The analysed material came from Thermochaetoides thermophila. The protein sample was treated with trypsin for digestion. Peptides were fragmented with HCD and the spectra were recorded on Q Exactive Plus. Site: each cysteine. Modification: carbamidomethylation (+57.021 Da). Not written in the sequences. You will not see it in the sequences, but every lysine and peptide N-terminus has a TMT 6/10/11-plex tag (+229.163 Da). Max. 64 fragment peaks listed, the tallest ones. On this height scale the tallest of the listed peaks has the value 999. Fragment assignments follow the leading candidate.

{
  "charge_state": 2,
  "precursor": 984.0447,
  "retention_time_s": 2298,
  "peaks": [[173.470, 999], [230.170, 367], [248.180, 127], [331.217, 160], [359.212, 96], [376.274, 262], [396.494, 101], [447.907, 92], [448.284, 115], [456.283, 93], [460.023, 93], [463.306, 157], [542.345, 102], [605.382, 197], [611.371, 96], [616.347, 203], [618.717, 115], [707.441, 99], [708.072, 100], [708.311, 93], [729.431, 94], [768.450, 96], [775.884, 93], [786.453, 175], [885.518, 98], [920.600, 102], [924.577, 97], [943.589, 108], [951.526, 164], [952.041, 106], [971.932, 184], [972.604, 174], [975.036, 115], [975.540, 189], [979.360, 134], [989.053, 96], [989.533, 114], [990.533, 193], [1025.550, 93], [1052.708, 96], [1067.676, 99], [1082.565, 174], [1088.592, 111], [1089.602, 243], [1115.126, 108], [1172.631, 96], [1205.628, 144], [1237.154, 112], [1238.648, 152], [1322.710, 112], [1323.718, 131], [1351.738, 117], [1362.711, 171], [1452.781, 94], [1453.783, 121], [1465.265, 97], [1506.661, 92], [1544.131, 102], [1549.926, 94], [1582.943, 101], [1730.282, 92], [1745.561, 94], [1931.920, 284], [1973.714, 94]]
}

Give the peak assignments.
376.274 is y1, 605.382 is y3, 1025.550 is y7, 1082.565 is y8, 1238.648 is y10, 1351.738 is y11, 1452.781 is y12, 359.212 is b1, 616.347 is b4, 729.431 is b5, 786.453 is b6, 885.518 is b7, 1362.711 is b12, 768.450 is b6-H2O, 331.217 is a1, 975.036 is parent-H2O(2+), 975.540 is parent-NH3(2+), 230.170 is whole tag, 1453.783 is y12 M+1

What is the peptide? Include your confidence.
EGVTLGVGASFDTQK
Estimated probability: 99%
Also possible: none

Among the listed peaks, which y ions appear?
y1, y3, y7, y8, y10, y11 and y12.

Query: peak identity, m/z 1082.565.
m/z 1082.565 is due to y8, that is, the last 8 residues (GASFDTQK), charge 1+.

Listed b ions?
b1, b4, b5, b6, b7 and b12.

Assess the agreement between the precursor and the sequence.
Compared with the calculated m/z (984.0461), the error amounts to -1.5 ppm.